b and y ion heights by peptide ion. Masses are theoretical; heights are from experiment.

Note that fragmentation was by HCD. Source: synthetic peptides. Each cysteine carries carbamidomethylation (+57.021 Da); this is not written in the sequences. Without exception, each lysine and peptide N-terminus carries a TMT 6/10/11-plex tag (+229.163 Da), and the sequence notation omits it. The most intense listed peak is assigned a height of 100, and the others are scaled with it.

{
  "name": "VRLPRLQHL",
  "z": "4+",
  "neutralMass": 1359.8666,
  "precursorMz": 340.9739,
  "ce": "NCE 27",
  "mz_array": [132.102, 243.174, 269.161, 284.531, 299.716, 322.225, 329.239, 364.912, 382.232, 410.598, 426.292, 438.774, 482.835, 546.864],
  "intensity_array": [37, 17, 9, 12, 5, 5, 5, 100, 11, 97, 8, 3, 12, 68],
  "assignment": ["y1", "b2++", "y2", "b5+++", "b3++", "b6+++", "b1", "b7+++", "y6++", "b8+++", "b5++", "y7++", "b6++", "b7++"]
}

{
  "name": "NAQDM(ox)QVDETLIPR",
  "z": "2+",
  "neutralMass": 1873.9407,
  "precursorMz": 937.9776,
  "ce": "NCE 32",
  "mz_array": [175.119, 272.172, 344.213, 385.256, 415.250, 498.340, 543.309, 599.388, 658.336, 728.430, 805.371, 843.457, 933.430, 942.525, 1032.498, 1070.584, 1147.525, 1217.620, 1276.568, 1332.646, 1377.615, 1490.699, 1531.742, 1603.783],
  "intensity_array": [12, 73, 48, 15, 36, 9, 30, 39, 100, 97, 6, 18, 9, 9, 9, 9, 15, 12, 3, 3, 3, 3, 3, 6],
  "assignment": ["y1", "y2", "b1", "y3", "b2", "y4", "b3", "y5", "b4", "y6", "b5", "y7", "b6", "y8", "b7", "y9", "b8", "y10", "b9", "y11", "b10", "b11", "y13", "b12"]
}

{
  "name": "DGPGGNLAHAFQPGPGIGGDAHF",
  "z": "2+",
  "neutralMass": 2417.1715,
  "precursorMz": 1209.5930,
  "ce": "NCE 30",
  "mz_array": [303.145, 345.197, 374.182, 402.219, 489.209, 499.271, 546.231, 556.293, 603.252, 613.314, 633.825, 697.854, 716.336, 727.357, 746.381, 773.358, 774.891, 840.441, 851.929, 870.410, 908.471, 911.478, 927.432, 936.981, 965.492, 1008.987, 1023.006, 1024.485, 1037.498, 1048.537, 1058.524, 1119.574, 1127.054, 1152.543, 1266.643, 1299.612, 1370.649, 1394.701, 1491.754, 1507.708, 1548.776, 1578.745, 1702.850, 1815.934],
  "intensity_array": [17, 35, 16, 7, 3, 2, 7, 3, 29, 4, 1, 7, 5, 10, 1, 3, 3, 15, 5, 24, 7, 28, 12, 2, 2, 1, 26, 100, 14, 28, 12, 20, 23, 3, 20, 7, 9, 55, 1, 7, 6, 3, 2, 4],
  "assignment": ["y2", "b1", "y3", "b2", "y4", "b3", "y5", "b4", "y6", "b5", "b11++", "b12++", "y7", "b6", "b13++", "y8", "b14++", "b7", "b16++", "y9", "b17++", "b8", "y10", "b18++", "b19++", "y21++", "b20++", "y11", "y22++", "b9", "b21++", "b10", "b22++", "y12", "b11", "y13", "y14", "b12", "b13", "y15", "b14", "y16", "b16", "b17"]
}

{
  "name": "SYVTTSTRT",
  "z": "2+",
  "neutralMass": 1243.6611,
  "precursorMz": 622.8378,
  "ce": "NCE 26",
  "mz_array": [120.066, 317.202, 377.214, 464.246, 480.266, 563.309, 565.294, 579.334, 666.342, 680.382, 765.410, 781.429, 868.461, 928.473, 969.509],
  "intensity_array": [2, 19, 4, 4, 15, 100, 10, 21, 19, 20, 20, 26, 20, 23, 10],
  "assignment": ["y1", "b1", "y3", "y4", "b2", "b8++", "y5", "b3", "y6", "b4", "y7", "b5", "b6", "y8", "b7"]
}

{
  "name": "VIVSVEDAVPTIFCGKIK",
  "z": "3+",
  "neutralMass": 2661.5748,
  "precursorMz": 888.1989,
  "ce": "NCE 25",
  "mz_array": [329.239, 376.276, 442.323, 489.360, 532.339, 541.391, 605.873, 628.423, 662.415, 727.492, 761.465, 810.999, 846.518, 856.534, 903.639, 904.031, 968.553, 971.561, 1018.087, 1042.598, 1061.603, 1063.670, 1087.618, 1111.137, 1141.667, 1144.160, 1167.679, 1210.738, 1339.767, 1521.923],
  "intensity_array": [23, 17, 20, 7, 6, 22, 11, 8, 4, 13, 100, 9, 33, 8, 6, 10, 18, 21, 8, 19, 27, 9, 8, 18, 46, 15, 22, 13, 2, 25],
  "assignment": ["b1", "y1", "b2", "y2", "y5++", "b3", "y6++", "b4", "y7++", "b5", "y9++", "y10++", "y11++", "b6", "y4", "y12++", "y13++", "b7", "y14++", "b8", "y15++", "y5", "b16++", "y16++", "b9", "b17++", "y17++", "y6", "b11", "y9"]
}

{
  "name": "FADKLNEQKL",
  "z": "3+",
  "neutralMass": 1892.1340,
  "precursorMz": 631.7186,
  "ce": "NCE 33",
  "mz_array": [377.239, 448.276, 460.784, 489.360, 517.326, 563.303, 574.347, 617.418, 638.869, 665.927, 702.898, 723.440, 746.461, 758.959, 860.504, 920.561],
  "intensity_array": [14, 7, 7, 16, 28, 55, 33, 16, 47, 100, 12, 12, 10, 26, 31, 3],
  "assignment": ["b1", "b2", "b4++", "y2", "b5++", "b3", "b6++", "y3", "b7++", "y7++", "b8++", "y8++", "y4", "y9++", "y5", "b4"]
}

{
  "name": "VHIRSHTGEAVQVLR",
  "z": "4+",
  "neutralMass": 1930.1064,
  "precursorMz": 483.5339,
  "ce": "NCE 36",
  "mz_array": [175.119, 233.652, 288.203, 307.703, 320.529, 329.239, 354.212, 368.245, 373.219, 387.271, 411.761, 416.233, 439.912, 466.298, 480.290, 515.330, 530.814, 559.325, 579.382, 614.398, 623.846, 659.365, 685.436, 708.899, 772.928, 814.478, 871.500],
  "intensity_array": [52, 3, 19, 1, 4, 10, 4, 4, 11, 38, 4, 30, 16, 22, 36, 80, 6, 20, 3, 23, 100, 55, 16, 9, 3, 6, 6],
  "assignment": ["y1", "b2++", "y2", "y5++", "b6+++", "b1", "b7+++", "b4++", "b8+++", "y3", "b5++", "b9+++", "b10+++", "b2", "b6++", "y4", "b7++", "b8++", "b3", "y5", "b9++", "b10++", "y6", "b11++", "b12++", "y7", "y8"]
}